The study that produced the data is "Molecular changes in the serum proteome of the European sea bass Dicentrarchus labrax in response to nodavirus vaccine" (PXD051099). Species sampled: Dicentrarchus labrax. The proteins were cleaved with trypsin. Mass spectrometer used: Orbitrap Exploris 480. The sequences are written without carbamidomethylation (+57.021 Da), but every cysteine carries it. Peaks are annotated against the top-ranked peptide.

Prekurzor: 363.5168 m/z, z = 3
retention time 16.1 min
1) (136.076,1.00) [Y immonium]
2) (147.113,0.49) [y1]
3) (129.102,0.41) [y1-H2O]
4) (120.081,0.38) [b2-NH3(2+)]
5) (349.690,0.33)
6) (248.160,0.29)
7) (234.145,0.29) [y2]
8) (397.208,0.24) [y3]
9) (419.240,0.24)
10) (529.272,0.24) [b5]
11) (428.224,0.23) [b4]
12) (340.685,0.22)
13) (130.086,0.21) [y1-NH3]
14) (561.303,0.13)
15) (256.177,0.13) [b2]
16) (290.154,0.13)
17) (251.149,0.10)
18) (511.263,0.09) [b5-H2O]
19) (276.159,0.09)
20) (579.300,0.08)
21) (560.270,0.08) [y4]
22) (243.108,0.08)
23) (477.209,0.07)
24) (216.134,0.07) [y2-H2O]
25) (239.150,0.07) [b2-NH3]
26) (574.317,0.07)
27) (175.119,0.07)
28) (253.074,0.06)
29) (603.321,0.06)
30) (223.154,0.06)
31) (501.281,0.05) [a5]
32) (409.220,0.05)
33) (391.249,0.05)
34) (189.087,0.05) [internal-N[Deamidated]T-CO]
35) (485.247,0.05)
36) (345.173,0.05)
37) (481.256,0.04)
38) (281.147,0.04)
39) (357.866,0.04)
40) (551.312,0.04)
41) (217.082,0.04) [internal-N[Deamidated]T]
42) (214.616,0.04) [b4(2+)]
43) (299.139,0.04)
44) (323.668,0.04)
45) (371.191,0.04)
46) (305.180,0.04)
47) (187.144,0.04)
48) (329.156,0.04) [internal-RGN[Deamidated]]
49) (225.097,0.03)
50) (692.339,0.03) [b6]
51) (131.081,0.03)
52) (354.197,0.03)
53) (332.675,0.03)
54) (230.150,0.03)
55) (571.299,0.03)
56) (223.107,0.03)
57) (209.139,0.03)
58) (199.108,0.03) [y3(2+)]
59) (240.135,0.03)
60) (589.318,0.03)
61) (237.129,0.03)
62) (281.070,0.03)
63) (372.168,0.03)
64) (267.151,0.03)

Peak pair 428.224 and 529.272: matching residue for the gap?
The step is 101.048; threonine (T) has residue mass 101.048 and matches it.

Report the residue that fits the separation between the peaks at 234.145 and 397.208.
Observed 163.063, residue mass 163.063, matched to tyrosine (Y).

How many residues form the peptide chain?
Residue count: 9.

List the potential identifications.
VRGN[Deamidated]TYYSK
Certainty: almost certain, 98%

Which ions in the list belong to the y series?
y1, y2, y3 and y4.

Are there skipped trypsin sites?
Yes, 1: after R2.

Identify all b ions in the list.
b2, b4, b5 and b6.